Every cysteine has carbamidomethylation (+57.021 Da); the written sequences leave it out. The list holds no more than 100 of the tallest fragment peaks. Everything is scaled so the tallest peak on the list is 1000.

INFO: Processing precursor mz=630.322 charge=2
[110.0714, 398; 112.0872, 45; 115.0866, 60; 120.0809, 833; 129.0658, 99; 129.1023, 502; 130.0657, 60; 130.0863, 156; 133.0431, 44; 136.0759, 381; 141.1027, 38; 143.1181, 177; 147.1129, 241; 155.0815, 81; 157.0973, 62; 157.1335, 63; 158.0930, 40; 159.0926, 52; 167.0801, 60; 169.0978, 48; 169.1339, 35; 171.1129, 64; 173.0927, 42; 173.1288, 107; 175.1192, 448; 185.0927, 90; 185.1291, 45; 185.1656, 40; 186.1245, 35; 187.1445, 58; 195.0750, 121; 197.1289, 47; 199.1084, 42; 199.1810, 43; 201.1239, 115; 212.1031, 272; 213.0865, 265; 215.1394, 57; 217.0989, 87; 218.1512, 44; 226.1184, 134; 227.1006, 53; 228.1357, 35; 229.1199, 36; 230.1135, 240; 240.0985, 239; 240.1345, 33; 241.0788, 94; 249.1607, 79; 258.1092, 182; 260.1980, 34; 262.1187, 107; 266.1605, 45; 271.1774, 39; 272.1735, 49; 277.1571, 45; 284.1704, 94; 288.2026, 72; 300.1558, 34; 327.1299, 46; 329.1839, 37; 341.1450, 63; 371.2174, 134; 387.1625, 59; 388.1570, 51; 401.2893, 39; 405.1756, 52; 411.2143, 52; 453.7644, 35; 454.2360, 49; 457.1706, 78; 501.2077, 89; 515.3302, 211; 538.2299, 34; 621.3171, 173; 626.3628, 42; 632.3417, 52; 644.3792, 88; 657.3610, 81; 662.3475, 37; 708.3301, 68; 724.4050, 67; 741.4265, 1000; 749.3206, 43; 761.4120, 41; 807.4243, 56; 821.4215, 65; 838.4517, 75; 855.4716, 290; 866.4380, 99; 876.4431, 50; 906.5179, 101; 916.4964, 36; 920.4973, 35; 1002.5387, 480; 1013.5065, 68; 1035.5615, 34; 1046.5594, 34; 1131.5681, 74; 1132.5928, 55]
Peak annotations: 175.1192 is y1 +R, 288.2026 is y2 +I, 401.2893 is y3 +L, 515.3302 is y4 +N, 644.3792 is y5 +E, 741.4265 is y6 +P, 371.2174 is y6(2+), 855.4716 is y7 +N, 1002.5387 is y8 +F, 1131.5681 is y9 +E, 258.1092 is b2 +QE, 405.1756 is b3 +F, 158.0930 is y1-17, 271.1774 is y2-17, 626.3628 is y5-18, 724.4050 is y6-17, 838.4517 is y7-17, 240.0985 is b2-18, 241.0788 is b2-17, 387.1625 is b3-18, 501.2077 is b4-18, 230.1135 is a2, 621.3171 is precursor-18(2+), 212.1031 is int NP, 228.1357 is int NL, 262.1187 is int FN, 341.1450 is int NPE, 112.0872 is R-17 immonium, 120.0809 is F immonium
Candidate peptides: {"QEFNPENLIR": "confident, 99%"}
Modifications: none
Elemental formula: C55H86N16O18
Calculated monoisotopic mass: 1258.6306 Da
Backbone bonds with an ion: 9 of 9
Stretches of unproven order: none

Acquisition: This sample is of Oryctolagus cuniculus origin. Brain-derived extracellular vesicles were isolated from young rabbits with tuberculous meningitis (Mycobacterium tuberculosis infection) and from age-matched uninfected controls. Label-free proteomics compared the EV protein content between infected and uninfected animals, with 5 animals per group. Experimental condition: material: brain-derived extracellular vesicles. The protease here was trypsin. Instrument used: Orbitrap Exploris 240.